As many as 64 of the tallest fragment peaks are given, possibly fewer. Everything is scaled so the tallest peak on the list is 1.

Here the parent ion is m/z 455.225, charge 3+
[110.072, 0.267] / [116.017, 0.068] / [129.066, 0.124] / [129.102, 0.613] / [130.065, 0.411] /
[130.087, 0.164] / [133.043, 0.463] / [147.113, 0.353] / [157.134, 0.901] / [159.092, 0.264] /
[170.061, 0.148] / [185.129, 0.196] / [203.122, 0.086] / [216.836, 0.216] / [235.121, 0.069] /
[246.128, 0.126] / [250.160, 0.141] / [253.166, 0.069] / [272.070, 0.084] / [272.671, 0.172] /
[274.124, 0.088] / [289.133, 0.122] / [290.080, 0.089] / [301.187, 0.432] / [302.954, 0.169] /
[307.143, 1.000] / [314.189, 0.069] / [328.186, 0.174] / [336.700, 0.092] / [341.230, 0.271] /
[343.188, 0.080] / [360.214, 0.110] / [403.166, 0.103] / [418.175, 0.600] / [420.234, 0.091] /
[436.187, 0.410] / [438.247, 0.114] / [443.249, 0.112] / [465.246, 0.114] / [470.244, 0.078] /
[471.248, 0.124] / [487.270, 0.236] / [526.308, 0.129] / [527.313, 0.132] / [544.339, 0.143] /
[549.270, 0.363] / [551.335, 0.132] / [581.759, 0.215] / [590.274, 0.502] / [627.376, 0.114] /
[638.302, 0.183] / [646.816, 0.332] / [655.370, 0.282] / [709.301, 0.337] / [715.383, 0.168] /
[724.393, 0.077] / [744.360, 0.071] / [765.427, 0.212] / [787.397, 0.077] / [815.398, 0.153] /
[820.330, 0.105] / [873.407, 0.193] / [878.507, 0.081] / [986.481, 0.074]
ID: ALRWQC[+57.0215]IEC[+57.0215]K
Confidence: 0.99
Modified residues: carbamidomethylation on C6 and carbamidomethylation on C9
Formula: C58H94N18O16S2
Intensity explained: 65%
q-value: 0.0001
Order taken from the database: none
Peak labels:
[110.072, 0.267] ? / [116.017, 0.068] ? / [129.066, 0.124] ? / [129.102, 0.613] y1-18 / [130.065, 0.411] ? /
[130.087, 0.164] y1-17 / [133.043, 0.463] immonium C(cam) / [147.113, 0.353] y1 / [157.134, 0.901] a2 / [159.092, 0.264] immonium W /
[170.061, 0.148] ? / [185.129, 0.196] b2 / [203.122, 0.086] ? / [216.836, 0.216] ? / [235.121, 0.069] ? /
[246.128, 0.126] int C[+57.0215]I-28 / [250.160, 0.141] ? / [253.166, 0.069] ? / [272.070, 0.084] int EC[+57.0215]-18 / [272.671, 0.172] ? /
[274.124, 0.088] int C[+57.0215]I / [289.133, 0.122] y2-18 / [290.080, 0.089] int EC[+57.0215] / [301.187, 0.432] ? / [302.954, 0.169] ? /
[307.143, 1.000] y2 / [314.189, 0.069] ? / [328.186, 0.174] b5(2+) / [336.700, 0.092] ? / [341.230, 0.271] b3 /
[343.188, 0.080] int RW / [360.214, 0.110] ? / [403.166, 0.103] int C[+57.0215]IE / [418.175, 0.600] y3-18 / [420.234, 0.091] ? /
[436.187, 0.410] y3 / [438.247, 0.114] ? / [443.249, 0.112] ? / [465.246, 0.114] ? / [470.244, 0.078] ? /
[471.248, 0.124] int RWQ / [487.270, 0.236] ? / [526.308, 0.129] ? / [527.313, 0.132] b4 / [544.339, 0.143] ? /
[549.270, 0.363] y4 / [551.335, 0.132] ? / [581.759, 0.215] y8-17(2+) / [590.274, 0.502] y8(2+) / [627.376, 0.114] a5 /
[638.302, 0.183] y9-17(2+) / [646.816, 0.332] y9(2+) / [655.370, 0.282] b5 / [709.301, 0.337] y5 / [715.383, 0.168] ? /
[724.393, 0.077] ? / [744.360, 0.071] ? / [765.427, 0.212] ? / [787.397, 0.077] ? / [815.398, 0.153] b6 /
[820.330, 0.105] y6-17 / [873.407, 0.193] ? / [878.507, 0.081] ? / [986.481, 0.074] ?

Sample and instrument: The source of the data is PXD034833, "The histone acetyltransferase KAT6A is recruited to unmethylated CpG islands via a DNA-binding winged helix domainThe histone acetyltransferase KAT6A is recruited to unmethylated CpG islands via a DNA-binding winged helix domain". The sample analysed here came from Homo sapiens. Sample details: strain: HEK293; material: cells; extract: FLAG immunoprecipitation. The protease here was trypsin. Spectra from Q Exactive HF, fragmentation method HCD.